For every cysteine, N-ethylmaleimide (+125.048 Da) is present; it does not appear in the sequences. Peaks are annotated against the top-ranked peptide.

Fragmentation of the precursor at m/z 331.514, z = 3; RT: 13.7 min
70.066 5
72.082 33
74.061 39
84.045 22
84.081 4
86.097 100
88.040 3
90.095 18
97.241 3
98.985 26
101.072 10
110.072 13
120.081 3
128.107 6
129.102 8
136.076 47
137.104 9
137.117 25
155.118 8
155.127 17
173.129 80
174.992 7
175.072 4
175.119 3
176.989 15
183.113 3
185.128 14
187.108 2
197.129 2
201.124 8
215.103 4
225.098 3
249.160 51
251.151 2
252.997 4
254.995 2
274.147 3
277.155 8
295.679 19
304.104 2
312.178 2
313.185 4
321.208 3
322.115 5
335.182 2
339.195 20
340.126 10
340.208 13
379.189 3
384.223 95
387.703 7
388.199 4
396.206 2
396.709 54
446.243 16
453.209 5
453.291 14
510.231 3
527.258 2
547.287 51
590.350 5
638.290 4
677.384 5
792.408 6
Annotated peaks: 155.127 (y1 +K[+8.0142]), 340.208 (y3 +GQ), 453.291 (y4 +L), 590.350 (y5 +H), 295.679 (y5++), 677.384 (y6 +S), 339.195 (y6++), 792.408 (y7 +D), 396.709 (y7++), 446.243 (y8++ +V), 201.124 (b2 +TV), 137.117 (y1-H2O), 387.703 (y7-H2O++), 388.199 (y7-NH3++), 183.113 (b2-H2O), 74.061 (a1), 173.129 (a2), 187.108 (int VD-CO), 215.103 (int VD), 225.098 (int SH), 251.151 (int HL), 322.115 (int DSH-H2O), 340.126 (int DSH), 453.209 (int DSHL), 72.082 (Imm-V), 84.045 (Imm-Q-NH3), 86.097 (Imm-L/I), 88.040 (Imm-D), 101.072 (Imm-Q), 110.072 (Imm-H)
Shortlist:
* TVDSHLGQK[+8.0142], probability 99%
Modified residues: a heavy SILAC label on K9
Elemental formula: C35[13C]6H69N11[15N]2O15
Monoisotopic mass: 991.5178 Da
Backbone bonds with an ion: 7 of 8
Protein: Dolichyl-diphosphooligosaccharide--protein glycosyltransferase subunit 2 (OstDelta, Q7K110)
Position in protein: 23-31
Stretches of unproven order: G7-Q8

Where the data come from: Organism of origin: Drosophila melanogaster. Recorded for this sample: strain: S2R+; material: cells; silac mix: Hakai knockdown (heavy) vs lacZ control knockdown (light), forward. Proteins were cut into peptides with trypsin. How were the spectra acquired? On Q Exactive Plus, using HCD.